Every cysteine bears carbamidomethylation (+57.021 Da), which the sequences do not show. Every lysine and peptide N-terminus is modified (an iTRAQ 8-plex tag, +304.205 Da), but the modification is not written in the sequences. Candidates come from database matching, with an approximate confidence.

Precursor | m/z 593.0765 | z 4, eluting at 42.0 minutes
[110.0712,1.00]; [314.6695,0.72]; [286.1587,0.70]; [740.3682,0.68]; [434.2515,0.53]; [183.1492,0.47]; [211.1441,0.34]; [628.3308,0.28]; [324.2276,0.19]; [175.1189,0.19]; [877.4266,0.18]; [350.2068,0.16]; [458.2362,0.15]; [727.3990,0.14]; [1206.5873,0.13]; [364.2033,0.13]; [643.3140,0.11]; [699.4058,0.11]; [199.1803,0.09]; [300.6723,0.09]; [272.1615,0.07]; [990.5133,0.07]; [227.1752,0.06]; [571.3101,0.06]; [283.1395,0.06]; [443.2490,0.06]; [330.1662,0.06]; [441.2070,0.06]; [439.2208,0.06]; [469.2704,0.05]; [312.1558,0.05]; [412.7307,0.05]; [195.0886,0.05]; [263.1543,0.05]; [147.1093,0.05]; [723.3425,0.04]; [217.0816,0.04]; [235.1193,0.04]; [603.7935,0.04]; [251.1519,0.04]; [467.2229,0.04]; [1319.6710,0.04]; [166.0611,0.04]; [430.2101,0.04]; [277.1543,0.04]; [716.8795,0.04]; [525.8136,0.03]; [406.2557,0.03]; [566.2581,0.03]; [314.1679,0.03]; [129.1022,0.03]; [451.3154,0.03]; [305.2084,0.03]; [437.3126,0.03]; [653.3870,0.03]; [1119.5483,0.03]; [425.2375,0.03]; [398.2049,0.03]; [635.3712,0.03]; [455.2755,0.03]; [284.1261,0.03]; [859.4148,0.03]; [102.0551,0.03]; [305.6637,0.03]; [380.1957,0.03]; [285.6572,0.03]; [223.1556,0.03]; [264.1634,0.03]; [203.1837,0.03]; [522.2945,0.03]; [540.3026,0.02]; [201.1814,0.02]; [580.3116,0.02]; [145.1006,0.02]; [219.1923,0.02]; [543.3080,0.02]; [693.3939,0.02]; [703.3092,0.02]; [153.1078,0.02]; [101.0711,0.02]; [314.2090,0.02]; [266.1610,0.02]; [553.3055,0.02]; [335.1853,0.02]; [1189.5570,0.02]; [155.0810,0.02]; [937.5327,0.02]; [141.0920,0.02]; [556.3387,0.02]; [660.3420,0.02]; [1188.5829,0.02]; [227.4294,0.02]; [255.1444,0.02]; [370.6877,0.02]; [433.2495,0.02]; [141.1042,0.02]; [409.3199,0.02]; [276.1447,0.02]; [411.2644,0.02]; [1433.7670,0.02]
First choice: EHGVPILISEIHPGQPADR (99%)
PTMs: only the fixed ones
Intensity explained: 86%
Bond coverage: 15 of 18
Observed mass: 2368.277 Da
Residues the ladder does not order: G14-Q15, P16-D18
Peak identities:
101.0711,Imm-Q
102.0551,Imm-E
110.0712,Imm-H
155.0810,int(PG)
175.1189,y1
183.1492,int(PI-CO)
195.0886,int(HG)
199.1803,int(IL-CO)
211.1441,int(PI)
217.0816,int(SE)
223.1556,int(IH-CO)
227.1752,int(IL)
235.1193,int(HP)
251.1519,int(IH)
277.1543,b2-H2O^2
283.1395,int(PGQ)
286.1587,b2^2
305.6637,b3-H2O^2
312.1558,int(ISE-H2O)
314.2090,int(LIS)
314.6695,b3^2
324.2276,int(PIL)
330.1662,int(ISE)
364.2033,b4^2
370.6877,y7^2
406.2557,a1
412.7307,b5^2
430.2101,y8-H2O^2
434.2515,b1
437.3126,int(PILI)
439.2208,y8^2
441.2070,y4-NH3
443.2490,int(LISE)
458.2362,y4
467.2229,int(SEIH)
469.2704,b6^2
525.8136,b7^2
553.3055,b2-H2O
566.2581,int(PGQPAD)
571.3101,b2
603.7935,y11^2
628.3308,b3
643.3140,y6
653.3870,int(PILISE)
660.3420,y12^2
699.4058,a4
716.8795,y13^2
723.3425,y7-NH3
727.3990,b4
740.3682,y7
859.4148,y8-H2O
877.4266,y8
937.5327,b6
990.5133,y9
1119.5483,y10
1188.5829,y11-H2O
1189.5570,y11-NH3
1206.5873,y11
1319.6710,y12

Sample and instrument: The sample material stems from Capra hircus. Sample conditions: strain: Anhui white goat; material: ovary; itraq mix: prepubertal and pubertal ovaries. The protease used was trypsin. The instrument was Q Exactive HF.